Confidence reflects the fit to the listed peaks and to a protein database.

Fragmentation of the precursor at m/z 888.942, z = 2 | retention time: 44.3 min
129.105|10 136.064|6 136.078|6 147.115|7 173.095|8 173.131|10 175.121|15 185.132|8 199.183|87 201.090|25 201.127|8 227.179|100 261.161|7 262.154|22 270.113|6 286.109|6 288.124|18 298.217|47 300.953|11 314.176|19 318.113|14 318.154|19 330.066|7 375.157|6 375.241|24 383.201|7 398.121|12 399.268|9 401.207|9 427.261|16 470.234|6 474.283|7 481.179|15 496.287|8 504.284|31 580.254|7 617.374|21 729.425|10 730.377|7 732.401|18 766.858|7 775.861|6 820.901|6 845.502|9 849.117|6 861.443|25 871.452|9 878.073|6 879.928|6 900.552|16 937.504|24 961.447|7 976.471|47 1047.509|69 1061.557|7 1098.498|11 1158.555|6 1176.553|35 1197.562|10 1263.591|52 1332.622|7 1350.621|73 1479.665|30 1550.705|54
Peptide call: ILAESSEADEDIELSR
Chance of being right: 99%
Modified residues: none
Formula: C73H121N19O32
Bonds covered: 14 of 15
Species: Brochothrix thermosphacta
Neutral mass: 1775.869 Da
Specificity: one end was not made by the enzyme
Labelled peaks:
m/z 175.121: y(1) +R
m/z 262.154: y(2) +S
m/z 375.241: y(3) +L
m/z 504.284: y(4) +E
m/z 617.374: y(5) +I
m/z 732.401: y(6) +D
m/z 861.443: y(7) +E
m/z 976.471: y(8) +D
m/z 1047.509: y(9) +A
m/z 1176.553: y(10) +E
m/z 1263.591: y(11) +S
m/z 1350.621: y(12) +S
m/z 1479.665: y(13) +E
m/z 1550.705: y(14) +A
m/z 775.861: y(14)++
m/z 227.179: b(2) +IL
m/z 298.217: b(3) +A
m/z 427.261: b(4) +E
m/z 730.377: b(7) +SSE
m/z 1332.622: y(12)-H2O
m/z 496.287: b(5)-H2O
m/z 199.183: a(2)
m/z 399.268: a(4)
m/z 879.928: precursor-H2O++
m/z 173.095: internal-AE-CO
m/z 173.131: internal-LS-CO
m/z 185.132: internal-LA
m/z 201.090: internal-AE
m/z 201.127: internal-LS
m/z 270.113: internal-AES-H2O
m/z 288.124: internal-AES
m/z 314.176: internal-LAE
m/z 375.157: internal-AESS
m/z 401.207: internal-LAES

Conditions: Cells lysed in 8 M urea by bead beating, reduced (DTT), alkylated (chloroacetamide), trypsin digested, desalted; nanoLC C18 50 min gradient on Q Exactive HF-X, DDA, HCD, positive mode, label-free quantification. Recorded for this sample: material: bacterial cells; medium: meat simulation medium; time: exponential growth phase. Proteins were proteolysed with trypsin. Instrument: Q Exactive HF-X, HCD.